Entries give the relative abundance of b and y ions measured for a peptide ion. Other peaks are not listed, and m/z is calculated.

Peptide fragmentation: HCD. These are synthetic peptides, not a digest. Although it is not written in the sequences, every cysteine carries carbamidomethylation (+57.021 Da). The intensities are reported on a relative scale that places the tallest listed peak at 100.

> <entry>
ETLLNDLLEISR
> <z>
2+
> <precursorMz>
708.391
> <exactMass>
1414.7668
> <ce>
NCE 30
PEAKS
- 175.119 | 6.0 y1+
- 231.098 | 21.0 b2+
- 262.151 | 25.0 y2+
- 344.182 | 29.0 b3+
- 375.235 | 20.0 y3+
- 457.266 | 5.0 b4+
- 504.278 | 36.0 y4+
- 536.803 | 2.0 y9++
- 571.309 | 1.0 b5+
- 593.346 | 2.0 y10++
- 617.362 | 40.0 y5+
- 686.336 | 2.0 b6+
- 730.446 | 27.0 y6+
- 845.473 | 38.0 y7+
- 959.516 | 100.0 y8+
- 1072.600 | 42.0 y9+
- 1185.684 | 14.0 y10+
END

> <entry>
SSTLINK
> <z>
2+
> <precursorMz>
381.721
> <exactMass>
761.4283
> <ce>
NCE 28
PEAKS
- 147.113 | 40.0 y1+
- 175.071 | 39.0 b2+
- 244.166 | 9.0 y4++
- 261.156 | 84.0 y2+
- 276.119 | 1.0 b3+
- 294.689 | 6.0 y5++
- 338.205 | 5.0 y6++
- 374.240 | 100.0 y3+
- 389.203 | 2.0 b4+
- 487.324 | 70.0 y4+
- 588.372 | 100.0 y5+
- 675.404 | 24.0 y6+
END

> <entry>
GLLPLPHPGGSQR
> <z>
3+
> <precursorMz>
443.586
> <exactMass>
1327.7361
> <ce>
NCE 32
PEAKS
- 171.113 | 17.0 b2+
- 175.119 | 3.0 y1+
- 284.197 | 3.0 b3+
- 301.156 | 13.0 y6++
- 369.686 | 15.0 y7++
- 418.212 | 38.0 y8++
- 447.231 | 2.0 y4+
- 474.754 | 6.0 y9++
- 504.252 | 8.0 y5+
- 523.281 | 12.0 y10++
- 579.823 | 2.0 y11++
- 601.305 | 100.0 y6+
- 738.364 | 6.0 y7+
- 835.417 | 23.0 y8+
- 948.501 | 1.0 y9+
END

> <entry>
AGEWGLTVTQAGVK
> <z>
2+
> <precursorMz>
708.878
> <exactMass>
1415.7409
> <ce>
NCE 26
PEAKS
- 129.066 | 7.0 b2+
- 147.113 | 6.0 y1+
- 246.181 | 1.0 y2+
- 258.108 | 23.0 b3+
- 303.203 | 8.0 y3+
- 374.240 | 10.0 y4+
- 444.188 | 16.0 b4+
- 501.209 | 19.0 b5+
- 502.298 | 8.0 y5+
- 580.327 | 22.0 y11++
- 603.346 | 39.0 y6+
- 614.293 | 19.0 b6+
- 644.848 | 2.0 y12++
- 673.359 | 1.0 y13++
- 702.414 | 35.0 y7+
- 715.341 | 6.0 b7+
- 803.462 | 100.0 y8+
- 814.409 | 2.0 b8+
- 916.546 | 32.0 y9+
- 973.568 | 95.0 y10+
- 1114.553 | 1.0 b11+
- 1159.647 | 18.0 y11+
- 1270.643 | 1.0 b13+
END

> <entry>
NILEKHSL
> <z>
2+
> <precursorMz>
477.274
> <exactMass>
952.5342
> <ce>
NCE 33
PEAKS
- 110.071 | 18.0 imm(H)
- 132.102 | 18.0 y1+
- 219.134 | 28.0 y2+
- 228.134 | 40.0 b2+
- 341.218 | 6.0 b3+
- 356.193 | 66.0 y3+
- 363.711 | 14.0 y6++
- 420.253 | 25.0 y7++
- 484.288 | 29.0 y4+
- 613.330 | 46.0 y5+
- 726.414 | 100.0 y6+
- 839.499 | 11.0 y7+
END

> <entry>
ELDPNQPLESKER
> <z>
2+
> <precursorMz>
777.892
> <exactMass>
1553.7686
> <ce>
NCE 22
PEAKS
- 358.161 | 1.0 b3+
- 519.289 | 3.0 y4+
- 599.315 | 100.0 y10++
- 648.331 | 2.0 y5+
- 656.828 | 15.0 y11++
- 697.315 | 5.0 b6+
- 713.370 | 3.0 y12++
- 858.468 | 13.0 y7+
- 986.527 | 2.0 y8+
- 1197.622 | 4.0 y10+
END

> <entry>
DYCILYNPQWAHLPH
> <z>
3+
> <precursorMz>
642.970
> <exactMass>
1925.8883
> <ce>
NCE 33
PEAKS
- 156.077 | 63.0 y1+
- 252.140 | 1.0 y4++
- 253.130 | 97.0 y2+
- 279.098 | 36.0 b2+
- 366.214 | 15.0 y3+
- 380.698 | 2.0 y6++
- 439.128 | 77.0 b3+
- 444.727 | 4.0 y7++
- 493.254 | 100.0 y8++
- 503.272 | 16.0 y4+
- 550.275 | 40.0 y9++
- 552.212 | 9.0 b4+
- 574.310 | 22.0 y5+
- 631.807 | 26.0 y10++
- 665.296 | 4.0 b5+
- 688.349 | 29.0 y11++
- 744.891 | 8.0 y12++
- 760.389 | 20.0 y6+
- 824.906 | 3.0 y13++
- 888.448 | 3.0 y7+
- 985.500 | 38.0 y8+
- 1099.543 | 8.0 y9+
- 1262.607 | 3.0 y10+
END